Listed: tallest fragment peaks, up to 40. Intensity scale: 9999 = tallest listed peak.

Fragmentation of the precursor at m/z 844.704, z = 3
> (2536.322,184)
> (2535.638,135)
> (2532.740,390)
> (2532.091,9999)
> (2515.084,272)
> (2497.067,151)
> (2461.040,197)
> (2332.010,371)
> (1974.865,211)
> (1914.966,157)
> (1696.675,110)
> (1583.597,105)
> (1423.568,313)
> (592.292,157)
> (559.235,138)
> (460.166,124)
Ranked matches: {"AEGSDVANAVLDGADC(+57.02)IMLSGETAK with a potassium ion in place of a proton (+37.956 Da); the site is not settled": 0.40}
Fragment assignments: 460.166 = b5+, 559.235 = b6+, 592.292 = y6+, 1423.568 = b15+, 1583.597 = b16+, 1696.675 = b17+, 2332.010 = y23+, 2461.040 = y24+, 2532.091 = prec+

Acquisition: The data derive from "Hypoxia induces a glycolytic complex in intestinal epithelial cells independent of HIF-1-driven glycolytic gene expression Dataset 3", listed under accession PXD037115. The biological material was derived from Homo sapiens. The sample: strain: Caco-2; material: cells. Proteins were cut into peptides with trypsin. Analysis was carried out on Q Exactive. Charge deconvolution was applied to those fragments whose charge was readable.